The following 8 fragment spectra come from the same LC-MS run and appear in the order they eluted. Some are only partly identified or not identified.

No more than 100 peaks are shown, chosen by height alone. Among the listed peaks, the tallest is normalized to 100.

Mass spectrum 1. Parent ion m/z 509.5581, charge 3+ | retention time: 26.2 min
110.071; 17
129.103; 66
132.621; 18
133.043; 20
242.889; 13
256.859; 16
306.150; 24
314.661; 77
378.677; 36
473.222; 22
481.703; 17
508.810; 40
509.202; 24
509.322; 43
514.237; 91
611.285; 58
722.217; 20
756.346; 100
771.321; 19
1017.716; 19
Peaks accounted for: imm H at 110.071; y1-H2O at 129.103; imm C(cam) at 133.043; b6++ at 306.150; y7++ at 378.677; b5 at 514.237; b6 at 611.285; y7 at 756.346; b7 at 771.321
Suggested sequence: AGRNDPC[Carbamidomethyl]PC[Carbamidomethyl]ASGHK (uncertain, 60%)
Measured neutral mass: 1525.652 Da

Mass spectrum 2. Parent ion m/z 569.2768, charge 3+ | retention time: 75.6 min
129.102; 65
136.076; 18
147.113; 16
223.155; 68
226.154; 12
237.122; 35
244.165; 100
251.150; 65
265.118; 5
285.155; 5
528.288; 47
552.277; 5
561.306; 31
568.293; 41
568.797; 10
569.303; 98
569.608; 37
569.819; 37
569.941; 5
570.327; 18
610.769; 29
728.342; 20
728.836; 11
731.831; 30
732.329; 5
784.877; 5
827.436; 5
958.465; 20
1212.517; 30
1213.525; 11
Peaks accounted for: y1-H2O at 129.102; imm Y at 136.076; y1 at 147.113; a2 at 223.155; y2-H2O at 226.154; y2 at 244.165; b2 at 251.150; b9++ at 610.769; y11++ at 728.342; b11++ at 731.831; b11++ isotope at 732.329; y12++ at 784.877
Suggested sequence: HLYEYDRENIEPK (probable, 90%)
Calculated mass: 1704.8107 Da | Precursor error: -1.3 ppm | Cleavages seen: 5 of 12 | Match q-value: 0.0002 | Source protein: Endonuclease GajA/Old nuclease/RecF-like AAA domain-containing protein (PP_5711, A0A140FWR4) | Measured neutral mass: 1704.809 Da

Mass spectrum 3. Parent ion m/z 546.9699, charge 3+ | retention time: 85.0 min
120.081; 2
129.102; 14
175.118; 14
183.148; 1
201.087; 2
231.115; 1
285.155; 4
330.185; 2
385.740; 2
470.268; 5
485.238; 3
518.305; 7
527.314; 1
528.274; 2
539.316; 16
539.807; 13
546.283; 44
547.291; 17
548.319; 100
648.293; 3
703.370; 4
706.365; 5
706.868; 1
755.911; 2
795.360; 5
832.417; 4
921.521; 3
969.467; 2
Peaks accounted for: y1 at 175.118; internal VMV at 330.185; y8++ at 485.238; y4-NH3 at 528.274; y6 at 703.370; y12++ at 706.365; y12++ isotope at 706.868; y13++ at 755.911; y7 at 832.417; y8 at 969.467
Suggested sequence: KVMVVLHETGQLER (probable, 90%)
Calculated mass: 1637.8923 Da | Precursor error: -2.7 ppm | Cleavages seen: 6 of 13 | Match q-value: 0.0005 | Source protein: Glutathione S-transferase family protein (PP_0335, Q88QZ9) | Measured neutral mass: 1637.888 Da

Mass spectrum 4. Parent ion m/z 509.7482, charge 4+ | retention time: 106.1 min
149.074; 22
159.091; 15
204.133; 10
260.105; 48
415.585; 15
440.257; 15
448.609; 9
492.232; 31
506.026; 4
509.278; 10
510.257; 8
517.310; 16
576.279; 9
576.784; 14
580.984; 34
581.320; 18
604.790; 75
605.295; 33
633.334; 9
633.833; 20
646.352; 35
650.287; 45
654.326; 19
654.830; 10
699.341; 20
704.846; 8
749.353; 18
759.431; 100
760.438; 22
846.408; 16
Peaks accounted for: imm W at 159.091; y2 at 204.133; y4 at 440.257; y9++ at 492.232; y11++ at 576.279; y12++ at 604.790; y12++ isotope at 605.295; y13++ at 654.326; y13++ isotope at 654.830; y7 at 699.341; y14++ at 704.846; y8 at 846.408
Suggested sequence: AGNWQATVGPAHFGSDVHGK (probable, 90%)
Calculated mass: 2034.9660 Da | Precursor error: -1.1 ppm | Cleavages seen: 9 of 19 | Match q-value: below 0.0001 | Source protein: 2-ketoaldonate reductase / hydroxypyruvate/glyoxylate reductase (ghrB, Q88NF1) | Measured neutral mass: 2034.964 Da

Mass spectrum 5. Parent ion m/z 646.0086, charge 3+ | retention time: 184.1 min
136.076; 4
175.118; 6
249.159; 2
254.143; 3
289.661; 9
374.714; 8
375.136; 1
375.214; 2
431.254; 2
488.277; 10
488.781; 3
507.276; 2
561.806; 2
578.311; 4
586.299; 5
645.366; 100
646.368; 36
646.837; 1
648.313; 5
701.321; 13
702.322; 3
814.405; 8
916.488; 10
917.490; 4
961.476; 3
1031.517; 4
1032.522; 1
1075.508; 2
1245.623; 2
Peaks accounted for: imm Y at 136.076; y1 at 175.118; b4++ at 254.143; b5++ at 289.661; b7++ at 374.714; b7++ isotope at 375.214; b8++ at 431.254; b9++ at 488.277; b9++ isotope at 488.781; b4 at 507.276; b10++ at 561.806; b5 at 578.311; y4 at 586.299; y5 at 701.321; y5 isotope at 702.322; y6 at 814.405; y7 at 961.476; y8 at 1075.508; y10 at 1245.623
Suggested sequence: VRNHAIGLNFIDTYFR (secure, 99%)
Calculated mass: 1935.0115 Da | Precursor error: -3.9 ppm | Cleavages seen: 10 of 15 | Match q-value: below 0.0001 | Source protein: NADPH:quinone reductase (qor-I, Q88RQ7) | Measured neutral mass: 1935.004 Da

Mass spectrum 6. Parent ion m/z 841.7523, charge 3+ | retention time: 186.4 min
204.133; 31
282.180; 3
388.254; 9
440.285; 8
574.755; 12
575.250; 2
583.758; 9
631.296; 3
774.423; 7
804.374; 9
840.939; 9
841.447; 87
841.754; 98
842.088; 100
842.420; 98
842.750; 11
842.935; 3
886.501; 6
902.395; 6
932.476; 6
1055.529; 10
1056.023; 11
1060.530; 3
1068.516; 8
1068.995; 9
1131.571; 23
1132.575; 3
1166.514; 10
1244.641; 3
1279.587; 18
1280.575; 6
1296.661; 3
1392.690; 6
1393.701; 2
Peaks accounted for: y2 at 204.133; y4 at 388.254; b9-H2O++ at 574.755; b9-NH3++ at 575.250; b9++ at 583.758; b10-H2O++ at 631.296; y7 at 804.374; precursor+++ at 841.754; precursor+++ isotope at 842.088; precursor+++ 2nd isotope at 842.420; precursor+++ 3rd isotope at 842.750; b7 at 902.395; y8 at 932.476; y9 at 1060.530; b17++ at 1068.516; y10 at 1131.571; y10 isotope at 1132.575; b9 at 1166.514; y11 at 1244.641; b10 at 1279.587; b11 at 1392.690; b11 isotope at 1393.701
Suggested sequence: MEDREQLYTLLAQKDWDAIGK (probable, 90%)
Calculated mass: 2522.2475 Da | Precursor error: -4.9 ppm | Cleavages seen: 9 of 20 | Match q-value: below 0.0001 | Source protein: DUF2726 domain-containing protein (PP_1922, Q88LK9) | Measured neutral mass: 2522.235 Da

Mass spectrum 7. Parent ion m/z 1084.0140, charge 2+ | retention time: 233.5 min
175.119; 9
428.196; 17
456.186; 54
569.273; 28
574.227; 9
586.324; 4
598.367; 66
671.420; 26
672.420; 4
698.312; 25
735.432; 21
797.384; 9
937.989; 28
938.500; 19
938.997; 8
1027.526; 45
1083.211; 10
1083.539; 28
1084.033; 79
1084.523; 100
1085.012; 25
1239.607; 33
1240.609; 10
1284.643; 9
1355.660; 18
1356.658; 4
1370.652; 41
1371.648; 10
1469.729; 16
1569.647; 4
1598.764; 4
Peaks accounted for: y1 at 175.119; a4 at 428.196; b4 at 456.186; b5 at 569.273; y5 at 598.367; b6 at 698.312; y6 at 735.432; b7 at 797.384; y11 at 1239.607; y11 isotope at 1240.609; y12 at 1370.652; y12 isotope at 1371.648; y13 at 1469.729; b14 at 1569.647; y14 at 1598.764
Suggested sequence: [Gln->pyro-Glu]-QTGWLEVMGC[Carbamidomethyl]GMVHPNVLR (probable, 90%)
Calculated mass: 2166.0173 Da | Precursor error: -1.8 ppm | Cleavages seen: 8 of 18 | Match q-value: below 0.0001 | Source protein: Phenylalanine--tRNA ligase alpha subunit (pheS, Q88K23) | Measured neutral mass: 2166.013 Da

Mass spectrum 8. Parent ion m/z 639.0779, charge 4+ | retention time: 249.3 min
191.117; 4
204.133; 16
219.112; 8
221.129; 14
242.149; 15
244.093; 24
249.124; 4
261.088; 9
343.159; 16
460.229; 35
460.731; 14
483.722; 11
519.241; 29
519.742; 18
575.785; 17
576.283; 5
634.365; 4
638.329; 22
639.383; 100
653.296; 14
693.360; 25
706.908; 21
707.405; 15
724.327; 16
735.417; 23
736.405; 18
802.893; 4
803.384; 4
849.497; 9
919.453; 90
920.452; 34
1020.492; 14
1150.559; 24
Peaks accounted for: a2 at 191.117; y2 at 204.133; b2 at 219.112; internal LQ at 242.149; internal DQ at 244.093; internal DQV at 343.159; y8++ at 460.229; y8++ isotope at 460.731; b6 at 653.296; y6 at 693.360; b7 at 724.327; y8 at 919.453; y8 isotope at 920.452; y9 at 1020.492
Suggested sequence: FAFSEAALDQVILQTPEFQVDGK (probable, 90%)
Calculated mass: 2552.2799 Da | Precursor error: +1.0 ppm | Cleavages seen: 7 of 22 | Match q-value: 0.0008 | Source protein: Periplasmic chaperone PpiD (PP_2304, Q88KI6) | Measured neutral mass: 2552.282 Da

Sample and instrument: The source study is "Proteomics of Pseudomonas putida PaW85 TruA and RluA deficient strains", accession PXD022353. Organism: Pseudomonas putida KT2440. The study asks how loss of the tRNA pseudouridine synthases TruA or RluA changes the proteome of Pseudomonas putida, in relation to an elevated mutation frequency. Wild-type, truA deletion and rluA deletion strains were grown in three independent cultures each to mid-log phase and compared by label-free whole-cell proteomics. The peptides come from proteins digested with trypsin. Instrument for these spectra: LTQ Orbitrap XL.